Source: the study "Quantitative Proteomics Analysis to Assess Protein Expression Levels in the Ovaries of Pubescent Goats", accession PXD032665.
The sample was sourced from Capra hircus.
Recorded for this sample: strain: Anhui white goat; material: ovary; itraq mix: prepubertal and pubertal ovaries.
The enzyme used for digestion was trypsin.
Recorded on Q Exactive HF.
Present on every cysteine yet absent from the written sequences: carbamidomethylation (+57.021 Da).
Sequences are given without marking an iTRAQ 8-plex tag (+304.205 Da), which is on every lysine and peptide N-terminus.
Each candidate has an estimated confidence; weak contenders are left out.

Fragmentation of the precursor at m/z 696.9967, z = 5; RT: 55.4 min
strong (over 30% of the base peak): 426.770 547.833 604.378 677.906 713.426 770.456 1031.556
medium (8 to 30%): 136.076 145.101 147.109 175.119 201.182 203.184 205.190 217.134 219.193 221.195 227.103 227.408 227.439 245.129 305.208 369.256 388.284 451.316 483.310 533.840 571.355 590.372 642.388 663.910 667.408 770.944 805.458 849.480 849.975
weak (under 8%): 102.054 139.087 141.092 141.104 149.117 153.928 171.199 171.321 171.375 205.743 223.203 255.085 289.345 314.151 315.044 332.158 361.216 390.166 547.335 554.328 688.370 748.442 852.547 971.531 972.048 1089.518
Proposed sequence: KDLELFANPFSFKPEYAPISVR [0.99]
Elemental formula: C143[13C]21H254N37[15N]3O42
Calculated monoisotopic mass: 3479.9585 Da
Bond coverage: 15 of 21
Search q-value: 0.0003
Taxon: Capra hircus
Observed mass: 3479.947 Da
Order not shown by the fragments: P9-F10, S11-K13, P14-E15, P18-I19, S20-V21
Labelled peaks: {"y1": 175.119, "y3": 361.216, "y5": 571.355, "y6": 642.388, "y7": 805.458, "y9": 1031.556, "y12++": 849.480, "y14++": 971.531, "b1++": 369.256, "b2": 852.547, "b2++": 426.770, "b3++": 483.310, "b4++": 547.833, "b5++": 604.378, "b6++": 677.906, "b7++": 713.426, "b8++": 770.456, "y5-NH3": 554.328, "internal PF-CO": 217.134, "internal PE": 227.103, "internal PF": 245.129, "internal PFS-H2O": 314.151, "internal PFS": 332.158, "internal PEY": 390.166, "internal SFK": 667.408, "imm. E": 102.054, "imm. Y": 136.076, "cleaved tag": 305.208, "y12++ M+1": 849.975}